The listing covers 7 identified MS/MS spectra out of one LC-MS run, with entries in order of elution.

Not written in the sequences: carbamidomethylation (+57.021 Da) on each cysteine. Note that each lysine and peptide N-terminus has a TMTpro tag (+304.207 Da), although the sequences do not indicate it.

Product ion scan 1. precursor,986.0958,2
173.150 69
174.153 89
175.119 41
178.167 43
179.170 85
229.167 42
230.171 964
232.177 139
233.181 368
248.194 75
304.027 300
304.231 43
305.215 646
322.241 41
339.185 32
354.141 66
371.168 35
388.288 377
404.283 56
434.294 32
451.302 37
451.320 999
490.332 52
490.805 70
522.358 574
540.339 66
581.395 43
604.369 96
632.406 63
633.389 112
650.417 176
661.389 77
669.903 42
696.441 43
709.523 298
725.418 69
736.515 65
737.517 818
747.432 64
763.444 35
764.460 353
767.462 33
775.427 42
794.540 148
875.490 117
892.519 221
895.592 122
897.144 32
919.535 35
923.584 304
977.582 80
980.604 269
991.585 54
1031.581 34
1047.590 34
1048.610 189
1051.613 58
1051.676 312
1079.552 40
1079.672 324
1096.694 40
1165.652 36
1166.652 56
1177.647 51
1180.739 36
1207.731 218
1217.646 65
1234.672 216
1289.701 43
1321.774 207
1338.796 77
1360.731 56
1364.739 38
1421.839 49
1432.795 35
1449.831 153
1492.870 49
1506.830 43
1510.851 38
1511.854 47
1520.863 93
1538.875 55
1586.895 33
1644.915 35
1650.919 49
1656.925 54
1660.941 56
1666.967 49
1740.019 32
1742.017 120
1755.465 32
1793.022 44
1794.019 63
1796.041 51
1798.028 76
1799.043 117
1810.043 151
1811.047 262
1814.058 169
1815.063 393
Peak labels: [(305.215, "intact tag"), (371.168, "int(QNQ)"), (434.294, "y1-NH3"), (451.320, "y1"), (522.358, "y2"), (540.339, "b5++"), (604.369, "b6++"), (632.406, "y3-H2O"), (633.389, "y3-NH3"), (650.417, "y3"), (661.389, "b7++"), (709.523, "a1"), (725.418, "b8++"), (737.517, "b1"), (747.432, "y4-NH3"), (764.460, "y4"), (794.540, "b2"), (875.490, "y5-NH3"), (892.519, "y5"), (895.592, "a3"), (923.584, "b3"), (977.582, "parent-NH3++"), (980.604, "b4"), (991.585, "y6"), (1031.581, "y7-NH3"), (1048.610, "y7"), (1051.676, "a5"), (1079.672, "b5"), (1177.647, "y8"), (1207.731, "b6"), (1217.646, "y9-NH3"), (1234.672, "y9"), (1321.774, "b7"), (1421.839, "a8"), (1432.795, "b8-NH3"), (1449.831, "b8"), (1492.870, "a9"), (1520.863, "b9")]
Call: KGEGVQNQAK (prob. 99%)
Precursor mass error: +2.0 ppm | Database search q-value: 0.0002 | Source protein: Ribosome-binding protein 1 (Rrbp1, F1M853) | Neutral mass: 1970.177 Da

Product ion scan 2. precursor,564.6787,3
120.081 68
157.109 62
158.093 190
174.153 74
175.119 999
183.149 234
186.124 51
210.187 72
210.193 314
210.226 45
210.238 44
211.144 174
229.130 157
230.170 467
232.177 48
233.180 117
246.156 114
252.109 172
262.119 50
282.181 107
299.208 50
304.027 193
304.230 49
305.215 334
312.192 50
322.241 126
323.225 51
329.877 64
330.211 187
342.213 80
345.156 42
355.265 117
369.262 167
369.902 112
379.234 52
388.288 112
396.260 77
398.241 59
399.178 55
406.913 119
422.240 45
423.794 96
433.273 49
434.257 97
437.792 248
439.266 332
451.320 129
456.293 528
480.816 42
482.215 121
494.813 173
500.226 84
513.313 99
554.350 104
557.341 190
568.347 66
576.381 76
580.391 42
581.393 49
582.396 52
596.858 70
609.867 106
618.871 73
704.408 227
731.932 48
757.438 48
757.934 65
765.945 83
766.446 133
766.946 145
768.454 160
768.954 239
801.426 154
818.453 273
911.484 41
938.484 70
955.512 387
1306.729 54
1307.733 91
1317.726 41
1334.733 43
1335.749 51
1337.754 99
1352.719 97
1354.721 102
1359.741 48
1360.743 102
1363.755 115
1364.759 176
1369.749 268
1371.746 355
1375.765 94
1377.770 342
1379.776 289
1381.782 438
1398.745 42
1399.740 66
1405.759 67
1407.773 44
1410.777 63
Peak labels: [(120.081, "immonium F"), (157.109, "y1-H2O"), (158.093, "y1-NH3"), (175.119, "y1"), (229.130, "y2-NH3"), (246.156, "y2"), (282.181, "int(PLA)"), (305.215, "intact tag"), (312.192, "int(TPL)"), (342.213, "y3-NH3"), (369.262, "b1++"), (399.178, "int(HNF)"), (437.792, "b2++"), (439.266, "y4-NH3"), (456.293, "y4"), (494.813, "b3++"), (500.226, "int(HNFT)"), (557.341, "y5"), (568.347, "b4++"), (609.867, "b5-H2O++"), (618.871, "b5++"), (704.408, "y6"), (801.426, "y7-NH3"), (818.453, "y7"), (938.484, "y8-NH3"), (955.512, "y8")]
Call: KHNFTPLAR (prob. 99%)
Precursor mass error: +0.9 ppm | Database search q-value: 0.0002 | Source protein: 3-ketoacyl-CoA thiolase, mitochondrial (Acaa2, P13437) | Neutral mass: 1691.014 Da

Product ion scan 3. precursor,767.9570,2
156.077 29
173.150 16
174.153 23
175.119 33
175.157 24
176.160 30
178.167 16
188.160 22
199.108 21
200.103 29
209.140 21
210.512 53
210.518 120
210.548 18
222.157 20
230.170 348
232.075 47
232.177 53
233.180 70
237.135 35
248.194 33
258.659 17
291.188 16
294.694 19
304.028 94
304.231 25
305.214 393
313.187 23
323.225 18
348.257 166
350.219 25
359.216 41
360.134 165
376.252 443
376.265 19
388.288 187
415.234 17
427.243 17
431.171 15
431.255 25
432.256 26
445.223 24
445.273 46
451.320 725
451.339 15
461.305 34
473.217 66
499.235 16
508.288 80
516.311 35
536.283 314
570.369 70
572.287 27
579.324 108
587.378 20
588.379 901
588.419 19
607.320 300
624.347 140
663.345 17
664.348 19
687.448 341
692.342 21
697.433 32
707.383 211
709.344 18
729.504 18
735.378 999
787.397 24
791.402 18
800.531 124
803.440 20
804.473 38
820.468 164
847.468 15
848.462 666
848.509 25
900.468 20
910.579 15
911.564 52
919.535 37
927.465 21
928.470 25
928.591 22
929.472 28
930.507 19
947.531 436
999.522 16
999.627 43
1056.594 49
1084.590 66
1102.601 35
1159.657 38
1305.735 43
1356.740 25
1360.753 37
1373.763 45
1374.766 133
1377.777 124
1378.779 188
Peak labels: [(200.103, "int(AQ)"), (209.140, "int(VH-CO)"), (232.075, "int(CA)"), (237.135, "int(VH)"), (305.214, "intact tag"), (313.187, "int(AQI)"), (348.257, "a1"), (350.219, "int(IVH)"), (360.134, "int(CAQ)"), (376.252, "b1"), (451.320, "y1"), (473.217, "int(CAQI)"), (508.288, "a2"), (536.283, "b2"), (570.369, "y2-H2O"), (579.324, "a3"), (588.379, "y2"), (607.320, "b3"), (687.448, "y3"), (707.383, "a4"), (735.378, "b4"), (800.531, "y4"), (820.468, "a5"), (848.462, "b5"), (911.564, "y5-NH3"), (919.535, "a6"), (928.591, "y5"), (930.507, "b6-NH3"), (947.531, "b6"), (999.627, "y6"), (1056.594, "a7"), (1084.590, "b7"), (1159.657, "y7")]
Call: ACAQIVHK (prob. 99%)
Precursor mass error: +3.1 ppm | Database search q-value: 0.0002 | Source protein: Cystathionine gamma-lyase (Cth, P18757) | Neutral mass: 1533.899 Da

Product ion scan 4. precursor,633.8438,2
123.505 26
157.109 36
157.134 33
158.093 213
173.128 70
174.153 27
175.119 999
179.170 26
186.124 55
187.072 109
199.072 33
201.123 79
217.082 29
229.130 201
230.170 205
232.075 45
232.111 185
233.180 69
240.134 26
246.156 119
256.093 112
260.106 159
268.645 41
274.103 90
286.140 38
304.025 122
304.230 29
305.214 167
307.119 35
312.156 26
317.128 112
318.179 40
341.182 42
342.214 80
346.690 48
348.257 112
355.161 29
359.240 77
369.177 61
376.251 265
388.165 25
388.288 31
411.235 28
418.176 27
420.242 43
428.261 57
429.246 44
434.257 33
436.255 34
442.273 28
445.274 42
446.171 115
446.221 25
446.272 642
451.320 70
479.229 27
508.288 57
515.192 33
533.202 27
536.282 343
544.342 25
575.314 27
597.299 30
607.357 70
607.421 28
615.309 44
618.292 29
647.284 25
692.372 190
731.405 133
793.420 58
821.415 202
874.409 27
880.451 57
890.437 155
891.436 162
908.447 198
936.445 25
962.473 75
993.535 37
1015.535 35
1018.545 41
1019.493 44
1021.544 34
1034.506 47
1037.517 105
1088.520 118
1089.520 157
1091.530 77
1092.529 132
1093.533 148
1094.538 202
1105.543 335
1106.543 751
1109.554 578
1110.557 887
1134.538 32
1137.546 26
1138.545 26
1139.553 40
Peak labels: [(157.109, "y1-H2O"), (158.093, "y1-NH3"), (175.119, "y1"), (229.130, "y2-NH3"), (246.156, "y2"), (256.093, "int(GES-H2O)"), (274.103, "int(GES)"), (286.140, "int(VGE)"), (305.214, "intact tag"), (317.128, "int(CVG)"), (342.214, "y3-NH3"), (348.257, "a1"), (359.240, "y3"), (376.251, "b1"), (428.261, "y4-H2O"), (429.246, "y4-NH3"), (446.171, "int(CVGE)"), (446.221, "y8++"), (446.272, "y4"), (508.288, "a2"), (536.282, "b2"), (575.314, "y5"), (607.357, "a3"), (615.309, "y6-NH3"), (692.372, "b4"), (731.405, "y7"), (793.420, "a5"), (821.415, "b5"), (874.409, "y8-NH3"), (880.451, "a6"), (890.437, "b6-H2O"), (891.436, "y8"), (908.447, "b6")]
Call: ACVGESLAR (prob. 99%)
Precursor mass error: +0.6 ppm | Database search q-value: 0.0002 | Neutral mass: 1265.673 Da

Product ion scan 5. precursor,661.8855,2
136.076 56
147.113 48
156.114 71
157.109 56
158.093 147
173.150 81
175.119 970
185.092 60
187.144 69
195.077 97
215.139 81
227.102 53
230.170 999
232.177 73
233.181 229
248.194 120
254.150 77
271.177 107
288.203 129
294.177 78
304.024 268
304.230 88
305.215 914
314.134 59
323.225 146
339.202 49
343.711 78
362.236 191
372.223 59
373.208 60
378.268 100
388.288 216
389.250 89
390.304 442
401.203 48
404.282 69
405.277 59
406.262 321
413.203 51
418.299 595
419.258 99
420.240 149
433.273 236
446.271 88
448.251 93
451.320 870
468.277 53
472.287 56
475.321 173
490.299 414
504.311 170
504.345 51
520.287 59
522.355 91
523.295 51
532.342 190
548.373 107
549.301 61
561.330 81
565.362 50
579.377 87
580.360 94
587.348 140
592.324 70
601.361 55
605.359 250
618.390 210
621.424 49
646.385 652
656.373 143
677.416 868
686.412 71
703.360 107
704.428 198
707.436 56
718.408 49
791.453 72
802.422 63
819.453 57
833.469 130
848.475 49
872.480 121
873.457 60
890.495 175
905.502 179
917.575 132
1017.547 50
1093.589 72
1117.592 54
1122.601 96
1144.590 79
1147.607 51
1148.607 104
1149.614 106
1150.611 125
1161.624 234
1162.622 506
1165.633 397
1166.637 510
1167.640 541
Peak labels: [(157.109, "y1-H2O"), (158.093, "y1-NH3"), (175.119, "y1"), (271.177, "y2-NH3"), (288.203, "y2"), (305.215, "intact tag"), (372.223, "y3-NH3"), (389.250, "y3"), (401.203, "int(ATVE)"), (405.277, "a1"), (433.273, "b1"), (472.287, "y4-H2O"), (490.299, "y4"), (504.311, "b2"), (587.348, "b3-H2O"), (605.359, "b3"), (686.412, "b4-H2O"), (704.428, "b4"), (718.408, "y6"), (819.453, "y7"), (833.469, "b5"), (872.480, "y8-H2O"), (890.495, "y8"), (1017.547, "b7-H2O")]
Call: QATVETTLR (prob. 99%)
Precursor mass error: +2.9 ppm | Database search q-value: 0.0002 | Neutral mass: 1321.756 Da
Likely interfering peptide: LGGNPEK (2+, m/z 661.90): y1 451.320, b2 475.321, b3 532.342, y2 580.360, b4 646.385, y3 677.416, y4 791.453, y5 848.475, y6 905.502

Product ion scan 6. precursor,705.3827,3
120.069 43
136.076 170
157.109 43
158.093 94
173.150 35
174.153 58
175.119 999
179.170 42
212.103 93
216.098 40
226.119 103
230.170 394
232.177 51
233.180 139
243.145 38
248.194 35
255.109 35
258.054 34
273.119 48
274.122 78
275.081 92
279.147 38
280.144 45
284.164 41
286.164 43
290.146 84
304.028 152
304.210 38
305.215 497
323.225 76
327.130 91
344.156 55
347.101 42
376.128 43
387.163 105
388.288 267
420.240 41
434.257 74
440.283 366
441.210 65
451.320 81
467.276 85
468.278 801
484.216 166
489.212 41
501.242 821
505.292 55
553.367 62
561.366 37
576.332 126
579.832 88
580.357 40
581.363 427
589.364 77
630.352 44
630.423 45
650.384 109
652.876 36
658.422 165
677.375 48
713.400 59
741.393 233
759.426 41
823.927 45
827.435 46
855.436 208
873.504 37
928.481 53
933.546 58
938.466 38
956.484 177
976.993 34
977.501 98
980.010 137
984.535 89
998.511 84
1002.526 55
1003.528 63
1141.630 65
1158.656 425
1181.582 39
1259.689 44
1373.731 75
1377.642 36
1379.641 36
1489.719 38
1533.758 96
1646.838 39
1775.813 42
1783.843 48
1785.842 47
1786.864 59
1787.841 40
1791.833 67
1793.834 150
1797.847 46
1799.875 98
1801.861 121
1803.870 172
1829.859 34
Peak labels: [(136.076, "immonium Y"), (157.109, "y1-H2O"), (158.093, "y1-NH3"), (175.119, "y1"), (212.103, "int(PN)"), (216.098, "int(NT)"), (226.119, "int(PQ)"), (273.119, "y2-NH3"), (274.122, "int(LC)"), (275.081, "int(CN)"), (290.146, "y2"), (305.215, "intact tag"), (327.130, "int(PND)"), (376.128, "int(CNT)"), (387.163, "y3-NH3"), (440.283, "a1"), (441.210, "int(NTPQ)"), (467.276, "y5++"), (468.278, "b1"), (484.216, "y4-NH3"), (489.212, "int(LCNT)"), (501.242, "y4"), (553.367, "a2"), (561.366, "int(QK)"), (579.832, "y7++"), (581.363, "b2"), (630.352, "y8++"), (658.422, "int(PQK)"), (713.400, "a3"), (741.393, "b3"), (823.927, "y11++"), (855.436, "b4"), (933.546, "y5"), (938.466, "b5-H2O"), (956.484, "b5"), (1141.630, "y7-NH3"), (1158.656, "y7")]
Call: YLCNTPQKPNDR (prob. 99%)
Precursor mass error: +1.3 ppm | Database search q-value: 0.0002 | Neutral mass: 2113.126 Da

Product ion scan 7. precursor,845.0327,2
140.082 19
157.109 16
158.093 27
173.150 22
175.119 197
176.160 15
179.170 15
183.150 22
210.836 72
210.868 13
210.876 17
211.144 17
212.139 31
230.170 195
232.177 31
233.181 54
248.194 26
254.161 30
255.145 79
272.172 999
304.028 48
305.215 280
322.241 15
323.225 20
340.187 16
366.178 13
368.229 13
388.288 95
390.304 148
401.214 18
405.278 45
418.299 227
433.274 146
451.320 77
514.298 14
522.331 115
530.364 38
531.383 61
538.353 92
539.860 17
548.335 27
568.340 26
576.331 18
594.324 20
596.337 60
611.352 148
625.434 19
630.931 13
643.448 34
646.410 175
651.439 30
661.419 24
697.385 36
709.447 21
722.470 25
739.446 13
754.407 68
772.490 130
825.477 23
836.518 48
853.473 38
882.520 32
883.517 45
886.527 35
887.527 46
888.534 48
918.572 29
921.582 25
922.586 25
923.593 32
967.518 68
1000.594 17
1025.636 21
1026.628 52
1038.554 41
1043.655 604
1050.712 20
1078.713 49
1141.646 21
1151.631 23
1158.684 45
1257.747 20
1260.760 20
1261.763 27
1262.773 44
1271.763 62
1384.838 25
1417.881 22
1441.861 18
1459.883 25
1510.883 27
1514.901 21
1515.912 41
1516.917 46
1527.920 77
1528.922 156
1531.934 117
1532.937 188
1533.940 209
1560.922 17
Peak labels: [(157.109, "y1-H2O"), (158.093, "y1-NH3"), (175.119, "y1"), (183.150, "int(PI-CO)"), (211.144, "int(PI)"), (254.161, "y2-H2O"), (255.145, "y2-NH3"), (272.172, "y2"), (305.215, "intact tag"), (340.187, "int(PIE)"), (390.304, "a1"), (401.214, "y3"), (418.299, "b1"), (514.298, "y4"), (522.331, "y6++"), (530.364, "int(KP)"), (531.383, "b2"), (539.860, "b4++"), (548.335, "int(DK)"), (594.324, "y5-NH3"), (611.352, "y5"), (643.448, "int(KPI)"), (646.410, "b3"), (661.419, "int(IDK)"), (709.447, "b7++"), (772.490, "int(KPIE)"), (836.518, "parent-NH3++"), (1025.636, "y6-H2O"), (1026.628, "y6-NH3"), (1043.655, "y6"), (1050.712, "a4"), (1078.713, "b4"), (1141.646, "y7-NH3"), (1158.684, "y7"), (1271.763, "y8"), (1417.881, "b7")]
Call: IIDKPIEPR (prob. 99%)
Precursor mass error: +1.6 ppm | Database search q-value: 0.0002 | Source protein: Peroxisomal bifunctional enzyme (Ehhadh, P07896) | Neutral mass: 1688.051 Da
Likely interfering peptide: QYTGVNAISK (2+, m/z 845.00): y1 451.320, y2 538.353, b2 596.337, y3 651.439, b3 697.385, y4 722.470, b4 754.407, b5 853.473, b6 967.518, b7 1038.554, b8 1151.631

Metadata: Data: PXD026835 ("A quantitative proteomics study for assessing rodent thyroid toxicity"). Origin (species): Rattus norvegicus. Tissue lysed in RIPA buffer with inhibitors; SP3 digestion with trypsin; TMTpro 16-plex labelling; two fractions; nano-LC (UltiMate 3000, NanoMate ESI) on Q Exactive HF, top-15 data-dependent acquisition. Experimental condition: strain: Wistar (RjHan:WI), male; material: liver; fraction: 1. The digest was prepared with trypsin. These are HCD spectra acquired on Q Exactive HF.